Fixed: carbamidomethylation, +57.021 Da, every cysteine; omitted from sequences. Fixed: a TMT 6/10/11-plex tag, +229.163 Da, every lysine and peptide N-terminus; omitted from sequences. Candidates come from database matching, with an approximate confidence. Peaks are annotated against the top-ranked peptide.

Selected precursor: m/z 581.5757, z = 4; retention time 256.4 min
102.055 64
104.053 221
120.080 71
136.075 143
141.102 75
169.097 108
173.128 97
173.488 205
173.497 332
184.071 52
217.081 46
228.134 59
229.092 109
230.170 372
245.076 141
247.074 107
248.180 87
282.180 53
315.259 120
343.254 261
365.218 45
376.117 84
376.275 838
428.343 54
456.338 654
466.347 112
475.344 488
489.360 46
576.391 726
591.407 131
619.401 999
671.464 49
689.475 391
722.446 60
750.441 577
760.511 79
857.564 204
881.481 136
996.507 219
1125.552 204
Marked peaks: b3 = 619.401; y1 = 376.275; y3 = 576.391; b2 = 456.338; b4 = 750.441; y2 = 475.344; y4 = 689.475; whole tag = 230.170; b1 = 343.254; Imm-M = 104.053; b6 = 996.507; y6 = 857.564; b7 = 1125.552; Imm-Y = 136.075; int. DE = 245.076; b5 = 881.481; a3 = 591.407; a1 = 315.259; int. NN = 229.092; int. PA = 169.097; int. MD = 247.074; int. MDE = 376.117; y5 = 760.511; int. PA-CO = 141.102; Imm-E = 102.055; a4 = 722.446; int. IN = 228.134; a2 = 428.343; int. PAL = 282.180; y4-H2O = 671.464; int. DE-CO = 217.081
Best match: ILYMMDEINNPALTVK 0.99
Modified residues: only the fixed ones
Monoisotopic mass: 2322.2733 Da
Mass error: +0.2 ppm
Bond coverage: 13 of 15

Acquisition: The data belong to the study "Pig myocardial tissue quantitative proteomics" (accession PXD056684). The sample analysed here came from Sus scrofa domesticus. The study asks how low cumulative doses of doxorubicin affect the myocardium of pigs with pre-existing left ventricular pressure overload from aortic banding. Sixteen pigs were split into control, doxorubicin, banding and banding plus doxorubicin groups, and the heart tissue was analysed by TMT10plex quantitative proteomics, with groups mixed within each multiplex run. Conditions of this sample: strain: Large White; material: myocardial tissue. Enzyme used for proteolysis: trypsin. Peptides were fragmented with HCD and the spectra were recorded on Orbitrap Fusion.